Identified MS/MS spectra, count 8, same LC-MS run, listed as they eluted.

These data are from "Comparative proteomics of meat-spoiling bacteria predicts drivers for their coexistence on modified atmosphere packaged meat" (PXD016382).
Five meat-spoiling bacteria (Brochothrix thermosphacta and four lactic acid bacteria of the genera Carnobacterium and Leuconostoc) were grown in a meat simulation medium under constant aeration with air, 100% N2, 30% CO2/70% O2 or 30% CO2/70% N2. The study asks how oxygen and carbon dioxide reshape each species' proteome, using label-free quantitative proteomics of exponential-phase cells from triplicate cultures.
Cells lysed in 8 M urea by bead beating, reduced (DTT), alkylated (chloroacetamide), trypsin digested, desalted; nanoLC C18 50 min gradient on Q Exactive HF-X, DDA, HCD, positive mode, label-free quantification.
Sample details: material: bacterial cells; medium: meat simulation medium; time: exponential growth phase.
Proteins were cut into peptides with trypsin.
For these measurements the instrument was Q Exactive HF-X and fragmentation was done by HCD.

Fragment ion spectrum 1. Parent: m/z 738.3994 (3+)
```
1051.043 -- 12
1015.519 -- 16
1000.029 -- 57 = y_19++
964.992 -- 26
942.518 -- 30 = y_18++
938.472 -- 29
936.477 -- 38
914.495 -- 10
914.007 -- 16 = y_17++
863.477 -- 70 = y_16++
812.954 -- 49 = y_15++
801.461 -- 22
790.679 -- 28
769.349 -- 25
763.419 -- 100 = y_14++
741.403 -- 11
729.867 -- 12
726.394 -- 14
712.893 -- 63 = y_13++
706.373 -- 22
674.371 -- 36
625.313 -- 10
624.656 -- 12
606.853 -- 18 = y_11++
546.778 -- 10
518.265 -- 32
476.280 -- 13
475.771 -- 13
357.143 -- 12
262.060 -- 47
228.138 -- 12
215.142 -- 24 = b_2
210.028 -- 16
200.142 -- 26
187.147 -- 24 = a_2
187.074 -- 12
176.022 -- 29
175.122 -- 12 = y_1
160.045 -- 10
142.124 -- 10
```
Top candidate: LTDGTTVTPN[Deamidated]NTASRPSKPVR, probable

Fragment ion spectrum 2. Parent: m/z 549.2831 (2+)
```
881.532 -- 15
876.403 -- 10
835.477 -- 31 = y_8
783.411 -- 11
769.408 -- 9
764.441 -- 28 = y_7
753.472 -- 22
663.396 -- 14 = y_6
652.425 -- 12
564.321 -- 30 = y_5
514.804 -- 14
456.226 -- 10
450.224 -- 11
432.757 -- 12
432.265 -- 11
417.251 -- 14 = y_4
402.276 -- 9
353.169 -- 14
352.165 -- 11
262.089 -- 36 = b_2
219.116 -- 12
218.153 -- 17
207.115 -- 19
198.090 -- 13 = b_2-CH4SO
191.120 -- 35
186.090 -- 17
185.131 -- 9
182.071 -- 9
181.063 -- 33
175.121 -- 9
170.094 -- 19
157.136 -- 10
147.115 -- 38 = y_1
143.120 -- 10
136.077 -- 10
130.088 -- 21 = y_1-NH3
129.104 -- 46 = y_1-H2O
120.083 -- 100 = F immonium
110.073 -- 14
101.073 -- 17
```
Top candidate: NM[Oxidation]ATVFGNVK selected as M+1, secure

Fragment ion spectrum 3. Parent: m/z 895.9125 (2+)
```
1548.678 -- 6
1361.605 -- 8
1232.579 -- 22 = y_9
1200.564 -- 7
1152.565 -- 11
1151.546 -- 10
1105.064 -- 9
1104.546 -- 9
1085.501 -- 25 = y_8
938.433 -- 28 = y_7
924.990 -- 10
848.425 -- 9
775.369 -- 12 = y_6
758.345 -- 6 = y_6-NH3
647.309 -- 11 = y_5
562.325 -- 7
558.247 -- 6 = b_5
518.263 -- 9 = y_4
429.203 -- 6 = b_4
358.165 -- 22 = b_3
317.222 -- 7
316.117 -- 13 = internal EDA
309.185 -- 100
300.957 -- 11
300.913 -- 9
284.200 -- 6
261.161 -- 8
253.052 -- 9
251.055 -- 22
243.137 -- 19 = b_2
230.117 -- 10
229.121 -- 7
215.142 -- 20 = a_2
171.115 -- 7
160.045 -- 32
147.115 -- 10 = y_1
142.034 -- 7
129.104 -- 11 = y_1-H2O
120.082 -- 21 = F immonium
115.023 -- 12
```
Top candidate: LEDAEFFYQEDQQK selected as M+1, secure

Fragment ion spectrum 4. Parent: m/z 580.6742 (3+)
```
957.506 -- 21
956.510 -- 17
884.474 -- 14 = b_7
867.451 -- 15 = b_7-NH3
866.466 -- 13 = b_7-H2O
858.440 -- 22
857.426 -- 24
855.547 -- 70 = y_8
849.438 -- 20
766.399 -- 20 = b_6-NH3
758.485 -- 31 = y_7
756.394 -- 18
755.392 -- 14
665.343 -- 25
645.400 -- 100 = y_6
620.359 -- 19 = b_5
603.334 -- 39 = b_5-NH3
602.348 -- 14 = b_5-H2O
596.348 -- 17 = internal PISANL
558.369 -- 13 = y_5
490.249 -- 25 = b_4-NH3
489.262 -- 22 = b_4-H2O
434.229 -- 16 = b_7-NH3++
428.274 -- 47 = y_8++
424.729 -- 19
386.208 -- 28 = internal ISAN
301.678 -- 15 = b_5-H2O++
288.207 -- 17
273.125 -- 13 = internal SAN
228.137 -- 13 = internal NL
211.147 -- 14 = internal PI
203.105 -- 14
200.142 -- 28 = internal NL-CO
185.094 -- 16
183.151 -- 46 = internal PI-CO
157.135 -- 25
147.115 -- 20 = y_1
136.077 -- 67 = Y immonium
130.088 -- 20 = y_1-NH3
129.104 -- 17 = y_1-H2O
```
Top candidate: QLQHLYTPISANLIK selected as M+1, probable

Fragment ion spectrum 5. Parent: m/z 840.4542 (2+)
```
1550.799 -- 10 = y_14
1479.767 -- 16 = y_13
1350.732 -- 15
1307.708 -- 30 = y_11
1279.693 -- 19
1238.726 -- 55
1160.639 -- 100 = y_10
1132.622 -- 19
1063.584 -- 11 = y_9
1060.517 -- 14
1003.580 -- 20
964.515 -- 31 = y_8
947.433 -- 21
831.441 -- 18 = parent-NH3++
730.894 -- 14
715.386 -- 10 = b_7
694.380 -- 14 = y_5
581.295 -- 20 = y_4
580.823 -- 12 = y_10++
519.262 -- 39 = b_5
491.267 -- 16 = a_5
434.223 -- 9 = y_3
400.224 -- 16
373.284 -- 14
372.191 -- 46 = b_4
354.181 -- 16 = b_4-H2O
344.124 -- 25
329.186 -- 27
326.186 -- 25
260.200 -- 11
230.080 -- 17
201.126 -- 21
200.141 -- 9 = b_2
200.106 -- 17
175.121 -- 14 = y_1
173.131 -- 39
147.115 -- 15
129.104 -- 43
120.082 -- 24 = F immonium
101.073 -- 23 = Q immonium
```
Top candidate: KAGDFPVGNVIFMQR selected as M+1, secure

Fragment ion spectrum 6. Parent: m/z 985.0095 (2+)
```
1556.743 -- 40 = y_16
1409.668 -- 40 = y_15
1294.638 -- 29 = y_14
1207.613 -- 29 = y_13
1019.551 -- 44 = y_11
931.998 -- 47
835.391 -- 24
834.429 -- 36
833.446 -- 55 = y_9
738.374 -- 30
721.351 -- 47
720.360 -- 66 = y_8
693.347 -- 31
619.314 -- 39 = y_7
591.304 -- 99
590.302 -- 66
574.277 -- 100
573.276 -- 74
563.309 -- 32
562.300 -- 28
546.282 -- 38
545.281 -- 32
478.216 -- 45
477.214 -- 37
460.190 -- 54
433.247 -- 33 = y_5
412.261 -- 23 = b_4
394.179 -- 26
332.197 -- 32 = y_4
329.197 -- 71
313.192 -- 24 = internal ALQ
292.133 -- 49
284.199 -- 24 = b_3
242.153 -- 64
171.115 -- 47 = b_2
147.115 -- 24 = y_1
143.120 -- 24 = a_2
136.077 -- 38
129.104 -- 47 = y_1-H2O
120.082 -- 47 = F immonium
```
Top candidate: VALQFDSGMSVLTGETGAGK selected as M+1, secure

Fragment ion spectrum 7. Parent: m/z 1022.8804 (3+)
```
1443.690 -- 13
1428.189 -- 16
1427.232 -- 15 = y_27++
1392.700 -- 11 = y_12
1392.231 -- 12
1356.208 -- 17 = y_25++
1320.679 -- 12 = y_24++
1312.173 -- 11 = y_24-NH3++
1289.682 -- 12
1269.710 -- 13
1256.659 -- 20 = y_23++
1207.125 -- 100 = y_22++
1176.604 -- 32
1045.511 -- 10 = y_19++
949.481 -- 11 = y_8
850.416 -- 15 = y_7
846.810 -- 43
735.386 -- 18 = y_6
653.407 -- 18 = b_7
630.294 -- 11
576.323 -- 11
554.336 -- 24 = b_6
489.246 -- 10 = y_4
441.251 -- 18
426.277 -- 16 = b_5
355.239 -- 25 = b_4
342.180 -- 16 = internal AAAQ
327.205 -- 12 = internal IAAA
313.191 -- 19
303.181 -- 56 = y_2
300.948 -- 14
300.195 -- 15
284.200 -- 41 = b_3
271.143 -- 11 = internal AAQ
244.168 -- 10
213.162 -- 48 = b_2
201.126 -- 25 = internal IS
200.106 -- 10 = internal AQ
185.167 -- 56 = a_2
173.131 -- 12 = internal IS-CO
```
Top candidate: VIAAAQVPIISSVGHETDNTLVDFVADQR selected as M+1, probable

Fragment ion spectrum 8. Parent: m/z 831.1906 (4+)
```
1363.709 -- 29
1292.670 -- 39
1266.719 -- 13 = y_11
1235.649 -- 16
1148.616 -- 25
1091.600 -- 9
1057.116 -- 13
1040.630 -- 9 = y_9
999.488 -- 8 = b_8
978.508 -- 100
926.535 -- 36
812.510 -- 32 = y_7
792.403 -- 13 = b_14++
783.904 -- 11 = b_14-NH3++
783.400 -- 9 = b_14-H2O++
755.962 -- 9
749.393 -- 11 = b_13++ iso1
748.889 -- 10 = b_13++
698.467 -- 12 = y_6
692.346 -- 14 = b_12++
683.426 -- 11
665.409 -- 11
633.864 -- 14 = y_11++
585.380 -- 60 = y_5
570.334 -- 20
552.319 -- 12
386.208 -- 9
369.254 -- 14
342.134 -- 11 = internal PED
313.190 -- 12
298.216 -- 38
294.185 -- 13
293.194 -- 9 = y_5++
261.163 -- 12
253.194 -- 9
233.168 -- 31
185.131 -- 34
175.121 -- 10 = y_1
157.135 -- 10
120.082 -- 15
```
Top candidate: DYHGLYHILN[Deamidated]GVISPSAGTGPEDINLPSLIR selected as M+2, probable